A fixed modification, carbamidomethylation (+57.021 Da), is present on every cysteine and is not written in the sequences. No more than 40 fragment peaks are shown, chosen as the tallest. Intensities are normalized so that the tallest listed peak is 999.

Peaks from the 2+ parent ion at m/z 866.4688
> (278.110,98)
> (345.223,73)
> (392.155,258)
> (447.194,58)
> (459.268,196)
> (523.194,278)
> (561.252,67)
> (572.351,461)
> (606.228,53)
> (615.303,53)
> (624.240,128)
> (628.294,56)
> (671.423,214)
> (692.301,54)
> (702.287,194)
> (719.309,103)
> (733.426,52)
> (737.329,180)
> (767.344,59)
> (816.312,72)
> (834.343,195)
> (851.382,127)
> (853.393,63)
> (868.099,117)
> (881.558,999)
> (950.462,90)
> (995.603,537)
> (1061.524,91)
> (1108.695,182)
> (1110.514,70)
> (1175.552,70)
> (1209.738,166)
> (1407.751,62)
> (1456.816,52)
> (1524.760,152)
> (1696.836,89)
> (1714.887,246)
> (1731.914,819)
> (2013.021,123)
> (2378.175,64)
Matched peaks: 278.110 is b(2), 345.223 is y(3), 392.155 is b(3), 459.268 is y(4), 523.194 is b(4), 572.351 is y(5), 606.228 is b(5)-H2O, 624.240 is b(5), 671.423 is y(6), 719.309 is b(6)-H2O, 737.329 is b(6), 834.343 is b(7)-NH3, 851.382 is b(7), 881.558 is y(8), 995.603 is y(9), 1061.524 is b(9), 1108.695 is y(10), 1209.738 is y(11), 1731.914 is p
Ranking:
- YNNMTLNPLVINVAR, confident, 99%
PTMs: none; Chemical formula: C76H126N22O22S; Explained intensity: 73%; Backbone bonds with an ion: 10 of 14

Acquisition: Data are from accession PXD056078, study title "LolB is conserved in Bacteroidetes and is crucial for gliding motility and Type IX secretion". The sample under study is from Flavobacterium johnsoniae. Digest: trypsin. The experiment used timsTOF Pro as its mass spectrometer.